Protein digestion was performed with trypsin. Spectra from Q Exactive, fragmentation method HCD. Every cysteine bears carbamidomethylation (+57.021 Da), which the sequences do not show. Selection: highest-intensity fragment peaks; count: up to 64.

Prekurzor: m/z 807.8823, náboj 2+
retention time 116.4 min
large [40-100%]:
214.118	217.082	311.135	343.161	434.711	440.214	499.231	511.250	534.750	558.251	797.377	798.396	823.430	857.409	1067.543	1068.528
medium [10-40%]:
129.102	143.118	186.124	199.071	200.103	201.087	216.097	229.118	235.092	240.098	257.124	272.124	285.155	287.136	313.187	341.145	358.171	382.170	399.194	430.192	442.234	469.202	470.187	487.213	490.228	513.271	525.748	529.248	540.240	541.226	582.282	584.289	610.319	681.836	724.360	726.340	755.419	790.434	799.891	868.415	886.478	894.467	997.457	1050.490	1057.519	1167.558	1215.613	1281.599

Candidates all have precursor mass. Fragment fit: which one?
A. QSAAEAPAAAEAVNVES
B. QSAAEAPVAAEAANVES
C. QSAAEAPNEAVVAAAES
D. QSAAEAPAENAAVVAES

Choice A, QSAAEAPAAAEAVNVES.

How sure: almost certain
Explained peaks: y2-H2O = 217.082; internal AAA = 214.118; b6 = 558.251; internal NVE = 343.161; internal PAAAEA = 511.250; b9 = 797.377; internal PAAAE = 440.214; b11 = 997.457; b4-NH3 = 341.145; internal AAE = 272.124; y2 = 235.092; b5 = 487.213; b10 = 868.415; b6-H2O = 540.240; b6-NH3 = 541.226; b8 = 726.340; b5-H2O = 469.202; b5-NH3 = 470.187; internal AVN = 285.155; b2 = 216.097; y11 = 1057.519; b4 = 358.171; b13 = 1167.558; b3 = 287.136; internal VNV = 313.187; y4-H2O = 430.192; b12-H2O = 1050.490; b14 = 1281.599; b2-NH3 = 199.071